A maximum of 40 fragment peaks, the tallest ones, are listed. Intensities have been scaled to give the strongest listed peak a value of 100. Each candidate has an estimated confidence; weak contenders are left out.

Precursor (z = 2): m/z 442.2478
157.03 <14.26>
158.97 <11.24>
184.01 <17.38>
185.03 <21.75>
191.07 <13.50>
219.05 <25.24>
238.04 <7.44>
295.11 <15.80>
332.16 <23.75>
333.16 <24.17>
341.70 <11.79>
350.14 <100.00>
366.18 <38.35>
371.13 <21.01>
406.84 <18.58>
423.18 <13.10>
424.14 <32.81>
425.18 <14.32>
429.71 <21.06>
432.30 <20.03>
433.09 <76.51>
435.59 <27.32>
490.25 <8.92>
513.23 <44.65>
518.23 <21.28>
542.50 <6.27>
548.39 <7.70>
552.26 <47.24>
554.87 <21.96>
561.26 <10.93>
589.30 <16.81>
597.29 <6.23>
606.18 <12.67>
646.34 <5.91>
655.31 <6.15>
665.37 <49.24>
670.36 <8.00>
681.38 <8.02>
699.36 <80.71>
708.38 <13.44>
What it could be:
#1 ALWFQGR(+6) [0.99]
Mods: a heavy SILAC label on R7
Molecular formula: C36[13C]6H60N12O9
Calculated mass: 882.4808 Da
Precursor error: +0.3 ppm
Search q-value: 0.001
Residues whose order the peaks leave open: G6-R7
Identified fragments: 238.04 -> y2; 366.18 -> y3; 513.23 -> y4; 699.36 -> y5; 350.14 -> y5++; 406.84 -> y6++; 185.03 -> b2; 371.13 -> b3; 518.23 -> b4; 646.34 -> b5; 157.03 -> a2; 490.25 -> a4; 433.09 -> precursor-H2O++; 158.97 -> Imm-W

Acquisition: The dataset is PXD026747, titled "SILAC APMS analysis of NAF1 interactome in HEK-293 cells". organism=Homo sapiens. Sample details: strain: Flp-In T-REx 293; material: cells; time: 3 h induction. Proteins were cut into peptides with trypsin. Mass spectrometer: LTQ Orbitrap Elite. Low-resolution MS/MS; allow 0.5 m/z on fragment masses.